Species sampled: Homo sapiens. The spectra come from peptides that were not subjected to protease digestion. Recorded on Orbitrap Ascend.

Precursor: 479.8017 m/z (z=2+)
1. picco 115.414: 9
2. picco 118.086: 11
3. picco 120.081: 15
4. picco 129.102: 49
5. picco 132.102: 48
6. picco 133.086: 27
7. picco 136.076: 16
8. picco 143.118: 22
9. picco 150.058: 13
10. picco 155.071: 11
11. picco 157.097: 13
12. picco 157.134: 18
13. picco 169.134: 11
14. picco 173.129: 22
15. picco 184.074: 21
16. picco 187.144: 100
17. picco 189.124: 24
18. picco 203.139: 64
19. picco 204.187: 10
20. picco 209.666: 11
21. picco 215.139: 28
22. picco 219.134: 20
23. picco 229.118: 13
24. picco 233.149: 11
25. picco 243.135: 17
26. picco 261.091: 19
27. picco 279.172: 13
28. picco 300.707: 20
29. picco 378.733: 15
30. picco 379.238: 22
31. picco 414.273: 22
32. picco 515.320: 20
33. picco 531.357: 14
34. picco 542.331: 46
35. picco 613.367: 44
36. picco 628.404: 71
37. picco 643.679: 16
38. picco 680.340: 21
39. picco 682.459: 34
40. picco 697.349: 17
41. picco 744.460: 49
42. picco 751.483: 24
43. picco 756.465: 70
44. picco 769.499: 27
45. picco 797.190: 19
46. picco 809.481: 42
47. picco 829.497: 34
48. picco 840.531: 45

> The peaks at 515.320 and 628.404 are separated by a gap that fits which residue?
Difference 113.084, in line with leucine or isoleucine (L/I) (residue mass 113.084).

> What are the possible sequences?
{"TLKATLQAL": "99%"}

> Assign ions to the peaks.
y1 (132.102), a2 (187.144), y2 (203.139), b2 (215.139), b7^2 (378.733), b4 (414.273), b5 (515.320), b6 (628.404), y7 (744.460), b7 (756.465), b8-18 (809.481), y8-17 (840.531)